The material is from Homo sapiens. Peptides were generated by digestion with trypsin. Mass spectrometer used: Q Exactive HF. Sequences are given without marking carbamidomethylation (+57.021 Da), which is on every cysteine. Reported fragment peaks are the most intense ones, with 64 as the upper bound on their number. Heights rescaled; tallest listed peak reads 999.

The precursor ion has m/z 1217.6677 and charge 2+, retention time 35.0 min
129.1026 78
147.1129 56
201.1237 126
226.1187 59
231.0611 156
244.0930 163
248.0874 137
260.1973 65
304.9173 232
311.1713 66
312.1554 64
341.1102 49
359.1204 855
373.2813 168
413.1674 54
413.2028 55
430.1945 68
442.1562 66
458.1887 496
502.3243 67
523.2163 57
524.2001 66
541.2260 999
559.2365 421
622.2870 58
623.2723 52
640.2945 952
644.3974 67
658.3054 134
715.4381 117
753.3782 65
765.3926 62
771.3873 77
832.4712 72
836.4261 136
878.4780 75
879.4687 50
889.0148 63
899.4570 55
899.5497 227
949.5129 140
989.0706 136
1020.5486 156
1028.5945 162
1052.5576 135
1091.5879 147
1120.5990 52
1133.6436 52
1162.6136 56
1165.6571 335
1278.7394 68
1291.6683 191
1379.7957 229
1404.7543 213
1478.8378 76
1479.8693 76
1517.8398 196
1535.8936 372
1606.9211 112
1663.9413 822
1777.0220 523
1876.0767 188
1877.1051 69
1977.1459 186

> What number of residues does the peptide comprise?
Length: 24 residues.

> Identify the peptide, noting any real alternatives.
DDQVTVIGAGVTLHEALAAAELLK 99%

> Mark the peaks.
147.1129 (y1) | 260.1973 (y2) | 373.2813 (y3) | 502.3243 (y4) | 644.3974 (y6) | 715.4381 (y7) | 899.5497 (y9) | 1028.5945 (y10) | 1165.6571 (y11) | 1278.7394 (y12) | 1379.7957 (y13) | 1535.8936 (y15) | 1606.9211 (y16) | 1663.9413 (y17) | 832.4712 (y17++) | 1777.0220 (y18) | 889.0148 (y18++) | 1876.0767 (y19) | 1977.1459 (y20) | 989.0706 (y20++) | 231.0611 (b2) | 359.1204 (b3) | 458.1887 (b4) | 559.2365 (b5) | 658.3054 (b6) | 771.3873 (b7) | 899.4570 (b9) | 129.1026 (y1-H2O) | 341.1102 (b3-H2O) | 541.2260 (b5-H2O) | 640.2945 (b6-H2O) | 753.3782 (b7-H2O) | 430.1945 (a4) | 201.1237 (internal VT) | 244.0930 (internal DQ)

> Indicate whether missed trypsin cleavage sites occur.
It has none.

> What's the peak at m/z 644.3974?
m/z 644.3974 is y6: the last 6 residues (AAELLK), charge 1+.